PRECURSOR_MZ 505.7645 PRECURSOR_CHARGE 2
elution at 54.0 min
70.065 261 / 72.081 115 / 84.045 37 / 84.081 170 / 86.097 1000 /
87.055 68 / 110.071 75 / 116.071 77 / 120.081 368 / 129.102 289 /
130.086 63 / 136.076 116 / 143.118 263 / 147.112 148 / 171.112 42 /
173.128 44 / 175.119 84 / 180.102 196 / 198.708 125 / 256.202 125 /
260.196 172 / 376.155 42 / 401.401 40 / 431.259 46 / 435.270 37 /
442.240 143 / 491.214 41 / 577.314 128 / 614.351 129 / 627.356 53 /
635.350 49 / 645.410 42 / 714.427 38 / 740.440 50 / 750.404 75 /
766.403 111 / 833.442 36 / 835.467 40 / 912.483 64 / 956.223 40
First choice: LM[Oxidation]DFIDIK (99%)
PTMs: oxidation on M2
Monoisotopic mass: 1009.5154 Da
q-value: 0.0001
Protein match: Ras-associating domain-containing protein (A0A3Q0KQU8)
Location: 225-232
Organism: Schistosoma mansoni
Precursor neutral mass: 1009.514 Da
Order not shown by the fragments: L1-M2, F4-D6
Annotated peaks: 147.112: y1 +K, 260.196: y2 +I, 750.404: y6, 376.155: b3 +LM[Oxidation]D, 129.102: y1-H2O, 130.086: y1-NH3, 833.442: y7-CH4SO, 491.214: int. DFID, 84.081: imm K-NH3, 86.097: imm L/I, 120.081: imm F

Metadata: Derived from Schistosoma mansoni. Reanalysis of shotgun proteomics data from dissected esophageal fragments of adult Schistosoma mansoni worms, aimed at characterising esophageal gland proteins (such as MEG proteins) as potential vaccine antigens. The original design compared esophageal fragments with the posterior male body as a reference proteome. Sample conditions: material: esophageal fragment of adult worm; time: adult, 45 days after mouse infection. The digesting enzyme was trypsin. The measurements were made on Q Exactive HF.